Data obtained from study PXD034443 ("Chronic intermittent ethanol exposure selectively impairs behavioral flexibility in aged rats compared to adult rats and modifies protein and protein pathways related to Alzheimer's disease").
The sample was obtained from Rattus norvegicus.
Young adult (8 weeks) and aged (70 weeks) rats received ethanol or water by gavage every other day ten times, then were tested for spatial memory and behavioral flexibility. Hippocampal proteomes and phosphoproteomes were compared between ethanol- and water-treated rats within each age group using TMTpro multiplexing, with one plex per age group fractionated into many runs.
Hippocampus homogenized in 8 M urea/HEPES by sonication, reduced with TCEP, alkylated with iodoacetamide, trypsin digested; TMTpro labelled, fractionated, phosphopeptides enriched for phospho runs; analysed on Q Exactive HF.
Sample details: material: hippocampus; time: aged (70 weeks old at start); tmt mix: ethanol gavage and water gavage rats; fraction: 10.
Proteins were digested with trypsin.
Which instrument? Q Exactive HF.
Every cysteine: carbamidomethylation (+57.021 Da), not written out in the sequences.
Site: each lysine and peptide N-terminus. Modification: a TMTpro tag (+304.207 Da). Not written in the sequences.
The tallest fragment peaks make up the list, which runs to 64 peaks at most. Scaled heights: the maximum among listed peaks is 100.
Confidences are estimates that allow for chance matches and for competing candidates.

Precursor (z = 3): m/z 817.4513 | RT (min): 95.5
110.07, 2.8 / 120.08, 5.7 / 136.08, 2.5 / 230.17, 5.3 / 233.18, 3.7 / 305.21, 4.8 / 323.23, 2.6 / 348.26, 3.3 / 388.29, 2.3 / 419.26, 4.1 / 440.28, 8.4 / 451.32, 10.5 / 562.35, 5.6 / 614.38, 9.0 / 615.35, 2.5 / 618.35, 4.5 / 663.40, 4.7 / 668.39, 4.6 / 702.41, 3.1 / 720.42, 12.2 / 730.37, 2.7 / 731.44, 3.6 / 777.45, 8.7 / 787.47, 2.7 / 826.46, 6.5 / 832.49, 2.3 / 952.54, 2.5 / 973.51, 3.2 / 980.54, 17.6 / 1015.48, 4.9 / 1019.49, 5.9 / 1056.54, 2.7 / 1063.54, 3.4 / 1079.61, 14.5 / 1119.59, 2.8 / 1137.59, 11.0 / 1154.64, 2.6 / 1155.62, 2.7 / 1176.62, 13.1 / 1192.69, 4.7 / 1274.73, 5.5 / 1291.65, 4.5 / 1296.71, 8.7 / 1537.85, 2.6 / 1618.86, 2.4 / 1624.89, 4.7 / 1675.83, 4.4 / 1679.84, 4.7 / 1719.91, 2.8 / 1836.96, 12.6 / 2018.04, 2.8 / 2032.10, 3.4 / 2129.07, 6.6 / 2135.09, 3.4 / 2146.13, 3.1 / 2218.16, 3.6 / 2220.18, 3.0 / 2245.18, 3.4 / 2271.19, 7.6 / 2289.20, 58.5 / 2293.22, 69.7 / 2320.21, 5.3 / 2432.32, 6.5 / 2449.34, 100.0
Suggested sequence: NAGALTTLLDLGASPDYK with a sodium ion in place of a proton (+21.982 Da) (unlocalised) [90%]
Precursor neutral mass: 2449.332 Da
Marked peaks:
110.07, 2.8 ? / 120.08, 5.7 ? / 136.08, 2.5 Imm-Y / 230.17, 5.3 ? / 233.18, 3.7 ? / 305.21, 4.8 cleaved tag / 323.23, 2.6 ? / 348.26, 3.3 ? / 388.29, 2.3 ? / 419.26, 4.1 b1 / 440.28, 8.4 ? / 451.32, 10.5 y1 / 562.35, 5.6 ? / 614.38, 9.0 y2 / 615.35, 2.5 ? / 618.35, 4.5 b4 / 663.40, 4.7 ? / 668.39, 4.6 ? / 702.41, 3.1 ? / 720.42, 12.2 ? / 730.37, 2.7 ? / 731.44, 3.6 b5 / 777.45, 8.7 ? / 787.47, 2.7 ? / 826.46, 6.5 y4 / 832.49, 2.3 b6 / 952.54, 2.5 ? / 973.51, 3.2 ? / 980.54, 17.6 ? / 1015.48, 4.9 ? / 1019.49, 5.9 ? / 1056.54, 2.7 ? / 1063.54, 3.4 ? / 1079.61, 14.5 ? / 1119.59, 2.8 ? / 1137.59, 11.0 ? / 1154.64, 2.6 y8 / 1155.62, 2.7 ? / 1176.62, 13.1 ? / 1192.69, 4.7 ? / 1274.73, 5.5 ? / 1291.65, 4.5 y9 / 1296.71, 8.7 b10 / 1537.85, 2.6 b13 / 1618.86, 2.4 y12 / 1624.89, 4.7 b14 / 1675.83, 4.4 ? / 1679.84, 4.7 ? / 1719.91, 2.8 y13 / 1836.96, 12.6 b16 / 2018.04, 2.8 ? / 2032.10, 3.4 y17 / 2129.07, 6.6 ? / 2135.09, 3.4 ? / 2146.13, 3.1 ? / 2218.16, 3.6 ? / 2220.18, 3.0 ? / 2245.18, 3.4 ? / 2271.19, 7.6 ? / 2289.20, 58.5 ? / 2293.22, 69.7 ? / 2320.21, 5.3 ? / 2432.32, 6.5 ? / 2449.34, 100.0 ?